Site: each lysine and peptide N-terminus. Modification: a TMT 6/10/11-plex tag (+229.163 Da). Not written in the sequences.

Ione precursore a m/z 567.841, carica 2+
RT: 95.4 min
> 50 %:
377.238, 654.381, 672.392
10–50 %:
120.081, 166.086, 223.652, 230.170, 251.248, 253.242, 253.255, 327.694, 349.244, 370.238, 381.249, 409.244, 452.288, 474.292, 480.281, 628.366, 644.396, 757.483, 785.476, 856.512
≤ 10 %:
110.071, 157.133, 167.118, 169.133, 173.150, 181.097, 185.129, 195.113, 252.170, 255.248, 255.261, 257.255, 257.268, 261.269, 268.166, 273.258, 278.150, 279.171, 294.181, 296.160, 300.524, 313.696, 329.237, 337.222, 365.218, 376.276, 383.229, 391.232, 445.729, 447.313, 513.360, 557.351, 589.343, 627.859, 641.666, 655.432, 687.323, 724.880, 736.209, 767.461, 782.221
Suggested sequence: FPPTLALF, probability 98%
Chemical formula: C55[13C]4H88N9[15N]O12 | Calculated monoisotopic mass: 1133.6688 Da | Bonds covered: 6 of 7 | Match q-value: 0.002 | Taxon: Pisum sativum | Order taken from the database: P3-T4
Fragment annotation:
imm. F: 120.08
internal LA-CO: 157.13
y1: 166.09
internal PP-CO: 167.12
internal LA: 185.13
internal PP: 195.11
intact tag: 230.17
internal PPT-H2O: 278.15
y2: 279.17
internal PPT: 296.16
a1: 349.24
b1: 377.24
internal PTLA: 383.23
internal PPTL: 409.24
b2: 474.29
internal PPTLA: 480.28
a4: 644.40
b4-H2O: 654.38
b4: 672.39
a5: 757.48
b5-H2O: 767.46
b5: 785.48
b6: 856.51

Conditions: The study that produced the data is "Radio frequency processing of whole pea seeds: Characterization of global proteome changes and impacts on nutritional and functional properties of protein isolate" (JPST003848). Derived from Lathyrus oleraceus subsp. oleraceus. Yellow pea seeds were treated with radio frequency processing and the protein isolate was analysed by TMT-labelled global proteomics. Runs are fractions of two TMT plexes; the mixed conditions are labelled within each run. Sample details: material: seed protein isolate. The protein sample was treated with trypsin for digestion. Recorded on Q Exactive.